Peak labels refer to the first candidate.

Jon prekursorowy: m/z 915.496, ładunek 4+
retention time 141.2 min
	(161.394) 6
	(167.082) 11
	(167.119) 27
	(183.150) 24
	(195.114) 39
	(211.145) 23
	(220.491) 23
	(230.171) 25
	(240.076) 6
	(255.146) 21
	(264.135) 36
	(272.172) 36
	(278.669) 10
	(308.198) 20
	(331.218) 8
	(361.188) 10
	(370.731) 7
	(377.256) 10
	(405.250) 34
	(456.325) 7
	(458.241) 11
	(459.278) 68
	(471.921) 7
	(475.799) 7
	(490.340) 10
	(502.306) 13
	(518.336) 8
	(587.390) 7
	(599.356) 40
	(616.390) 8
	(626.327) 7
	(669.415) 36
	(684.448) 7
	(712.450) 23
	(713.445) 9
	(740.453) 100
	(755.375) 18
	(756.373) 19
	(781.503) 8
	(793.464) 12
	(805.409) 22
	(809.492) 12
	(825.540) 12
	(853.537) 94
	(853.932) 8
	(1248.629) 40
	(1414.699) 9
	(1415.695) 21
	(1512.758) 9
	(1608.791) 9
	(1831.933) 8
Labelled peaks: 167.119 (int. PP-CO), 183.150 (int. PL-CO), 195.114 (int. PP), 211.145 (int. PL), 230.171 (intact tag), 255.146 (y2-NH3), 272.172 (y2), 308.198 (int. LPP), 331.218 (b1), 405.250 (int. LPPP), 459.278 (b2), 502.306 (int. PPPPL), 518.336 (int. PPLPL), 599.356 (int. PPPPPL), 626.327 (y5), 669.415 (b4), 740.453 (b5), 755.375 (y6), 756.373 (y14-H3PO4++), 825.540 (a6), 853.537 (b6), 1248.629 (y11), 1414.699 (y13-H3PO4)
Call: (+229.16)-TQPLALPPPPPPPLPLPPPPS(+79.97)PPLADEQPEPR
Reliability: 0.90
Also possible: n/a
Mods: a TMT 6/10/11-plex tag on the N-terminus and phosphorylation on S21; Elemental formula: C166[13C]4H266N38[15N]O48P; Calculated mass: 3657.9415 Da; Share of listed intensity explained: 69%; From protein: Choline kinase alpha (Chka, O54804); Taxon: Mus musculus; Neutral mass: 3657.955 Da

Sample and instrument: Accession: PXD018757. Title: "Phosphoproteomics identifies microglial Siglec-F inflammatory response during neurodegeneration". The origin of the sample is Mus musculus. Urea lysis, trypsin digestion, TMT 6/10-plex labelling, pTyr IP plus IMAC, pSer/pThr motif IP, high-pH fractionation, Fe-NTA; nanoLC-MS/MS on Q Exactive Plus/HF-X Orbitrap, HCD. Conditions of this sample: method: TMT labelled, phosphopeptide enrichment, LC-MS/MS. Proteins were proteolysed with trypsin. Peptide fragmentation: HCD.